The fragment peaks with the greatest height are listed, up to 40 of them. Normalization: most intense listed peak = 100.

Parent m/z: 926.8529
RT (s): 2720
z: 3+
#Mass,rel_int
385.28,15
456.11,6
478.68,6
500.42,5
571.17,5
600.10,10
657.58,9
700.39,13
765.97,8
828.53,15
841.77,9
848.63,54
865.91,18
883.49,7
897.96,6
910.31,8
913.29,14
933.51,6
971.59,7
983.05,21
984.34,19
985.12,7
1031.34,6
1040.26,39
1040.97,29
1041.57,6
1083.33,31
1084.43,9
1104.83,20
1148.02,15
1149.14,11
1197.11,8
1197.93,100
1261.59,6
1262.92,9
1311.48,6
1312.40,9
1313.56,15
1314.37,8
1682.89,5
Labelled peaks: 1197.93: b_24^2, 848.63: y_16^2, 1083.33: b_11, 1040.97: y_20^2, 983.05: y_19^2, 1104.83: y_21^2, 984.34: y_9, 1148.02: y_22^2, 1313.56: y_12, 385.28: y_3, 828.53: y_7, 913.29: b_9, 700.39: y_6, 657.58: y_12^2, 1084.43: b_11 M+1, 841.77: b_17^2 or y_24^3, 1314.37: y_12 M+1, 765.97: y_22^3, 910.31: y_8-17, 933.51: y_18^2, 456.11: a_5, 897.96: b_18^2, 571.17: b_6
Proposed peptide: AIADLSKDVGIPATISELGVKAEDIPR (prob. 90%)
Modifications: none
Formula: C122H208N32O41
Calculated mass: 2777.5175 Da
Matched intensity: 72%
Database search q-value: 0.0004
Taxon: Trichococcus patagoniensis
Neutral mass: 2777.537 Da
Stretches of unproven order: A1-L5, G10-I11, P12-I15, S16-L18, G19-V20, A22-D24, I25-R27

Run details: Taxon: Trichococcus patagoniensis. The sample: strain: DSM 18806T; material: cells; treatment: growth at 30 °C; extract: French press lysate, in-gel tryptic digest; fraction: gel slice b. Proteolytic enzyme: trypsin. For these measurements the instrument was LTQ Orbitrap and fragmentation was done by CID. MS2 resolution: low (0.5 m/z tolerance).